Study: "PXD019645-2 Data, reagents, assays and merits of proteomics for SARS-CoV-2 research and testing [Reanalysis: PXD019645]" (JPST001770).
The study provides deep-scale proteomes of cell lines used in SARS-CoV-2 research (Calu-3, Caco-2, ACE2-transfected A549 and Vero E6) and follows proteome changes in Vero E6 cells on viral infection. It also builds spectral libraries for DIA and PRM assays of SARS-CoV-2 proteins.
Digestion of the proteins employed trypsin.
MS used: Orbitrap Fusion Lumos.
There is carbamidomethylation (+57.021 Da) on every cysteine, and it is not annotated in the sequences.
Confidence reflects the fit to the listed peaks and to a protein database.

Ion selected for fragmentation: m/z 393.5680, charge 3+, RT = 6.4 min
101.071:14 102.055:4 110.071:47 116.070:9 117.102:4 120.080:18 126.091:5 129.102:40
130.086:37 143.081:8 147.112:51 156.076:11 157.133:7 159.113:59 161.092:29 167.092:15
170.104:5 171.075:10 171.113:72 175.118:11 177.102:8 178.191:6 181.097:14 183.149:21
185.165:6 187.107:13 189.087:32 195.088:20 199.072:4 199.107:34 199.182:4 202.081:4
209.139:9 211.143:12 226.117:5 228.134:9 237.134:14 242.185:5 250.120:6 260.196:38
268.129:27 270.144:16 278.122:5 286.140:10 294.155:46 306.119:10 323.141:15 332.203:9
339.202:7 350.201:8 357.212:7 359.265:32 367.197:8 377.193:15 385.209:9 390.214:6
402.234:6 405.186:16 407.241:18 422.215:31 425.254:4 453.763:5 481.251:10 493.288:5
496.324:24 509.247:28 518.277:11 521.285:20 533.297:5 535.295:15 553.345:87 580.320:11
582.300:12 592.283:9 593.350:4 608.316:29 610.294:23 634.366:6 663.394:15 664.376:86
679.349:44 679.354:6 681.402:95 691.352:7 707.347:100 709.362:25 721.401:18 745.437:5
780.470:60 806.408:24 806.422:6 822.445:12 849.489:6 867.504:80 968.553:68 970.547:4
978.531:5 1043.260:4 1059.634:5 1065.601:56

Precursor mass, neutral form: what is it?
1177.682 Da [(m/z − 1.00728) × 3].

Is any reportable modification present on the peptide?
No reportable modification.

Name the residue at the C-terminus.
K (lysine).

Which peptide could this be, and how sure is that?
LPTSVQGHVLK
Match confidence: near certain, 99%
Alternatives: none in contention

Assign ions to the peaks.
681.402: y6
553.345: y5
664.376: y6-NH3
867.504: y8
968.553: y9
780.470: y7
1065.601: y10
147.112: y1
110.071: imm H
294.155: internal-GHV
129.102: y1-H2O
260.196: y2
130.086: y1-NH3
359.265: y3
422.215: internal-VQGH
268.129: internal-PTS-H2O
496.324: y4
183.149: a2
407.241: internal-GHVL
101.071: imm Q
211.143: b2
286.140: internal-PTS
385.209: internal-PTSV
849.489: y8-H2O
242.185: y2-H2O
425.254: y8-H2O++

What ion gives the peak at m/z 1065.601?
The peak at m/z 1065.601 belongs to y10, i.e. the last 10 residues (PTSVQGHVLK), charge 1+.

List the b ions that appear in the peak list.
b2.

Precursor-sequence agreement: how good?
+0.2 ppm, based on a calculated m/z of 393.5679.

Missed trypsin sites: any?
No.